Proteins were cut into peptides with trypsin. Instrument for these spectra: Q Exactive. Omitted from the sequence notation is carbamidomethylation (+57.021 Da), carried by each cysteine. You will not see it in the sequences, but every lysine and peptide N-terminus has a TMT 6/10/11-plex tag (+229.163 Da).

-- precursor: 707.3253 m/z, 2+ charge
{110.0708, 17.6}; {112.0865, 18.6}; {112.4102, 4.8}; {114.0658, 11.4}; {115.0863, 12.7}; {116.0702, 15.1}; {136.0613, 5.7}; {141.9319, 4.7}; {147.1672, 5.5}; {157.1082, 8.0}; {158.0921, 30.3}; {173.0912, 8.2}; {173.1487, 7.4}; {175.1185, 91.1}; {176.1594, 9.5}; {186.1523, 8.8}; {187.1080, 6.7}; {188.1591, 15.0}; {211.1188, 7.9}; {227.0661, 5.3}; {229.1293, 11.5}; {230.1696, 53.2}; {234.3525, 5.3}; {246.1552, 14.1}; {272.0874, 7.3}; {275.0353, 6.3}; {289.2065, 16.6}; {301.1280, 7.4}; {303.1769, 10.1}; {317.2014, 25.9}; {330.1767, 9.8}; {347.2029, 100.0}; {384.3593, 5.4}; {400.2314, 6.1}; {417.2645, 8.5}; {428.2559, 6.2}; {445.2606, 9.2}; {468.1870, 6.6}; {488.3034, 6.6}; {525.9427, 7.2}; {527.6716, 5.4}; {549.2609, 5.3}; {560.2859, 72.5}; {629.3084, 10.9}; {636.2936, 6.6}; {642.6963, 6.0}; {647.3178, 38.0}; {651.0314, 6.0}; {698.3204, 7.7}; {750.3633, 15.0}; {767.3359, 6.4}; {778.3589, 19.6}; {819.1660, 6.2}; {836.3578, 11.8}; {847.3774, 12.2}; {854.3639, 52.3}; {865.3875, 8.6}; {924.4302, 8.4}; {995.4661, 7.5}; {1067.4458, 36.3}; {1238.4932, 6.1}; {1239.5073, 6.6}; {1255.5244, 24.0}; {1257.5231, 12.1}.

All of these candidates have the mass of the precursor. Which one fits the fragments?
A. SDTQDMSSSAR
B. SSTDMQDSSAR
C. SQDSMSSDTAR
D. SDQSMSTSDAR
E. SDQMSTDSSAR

Option C. Matched b and y fragment ions: 3 for A, 3 for B, 14 for C, 11 for D and 7 for E.

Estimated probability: 99%
Marked peaks: y1+ (175.12) | y2+ (246.16) | y3+ (347.20) | y5+ (549.26) | y6+ (636.29) | y7+ (767.34) | y8+ (854.36) | b1+ (317.20) | b2+ (445.26) | b3+ (560.29) | b4+ (647.32) | b5+ (778.36) | b6+ (865.39) | b8+ (1067.45) | y1-H2O+ (157.11) | y1-NH3+ (158.09) | y2-NH3+ (229.13) | y3-NH3+ (330.18) | y8-H2O+ (836.36) | b4-H2O+ (629.31) | b6-H2O+ (847.38) | a1+ (289.21) | a2+ (417.26) | a5+ (750.36) | precursor-H2O++ (698.32) | internal-TA (173.09) | immonium R-NH3 (112.09) | tag ion (230.17)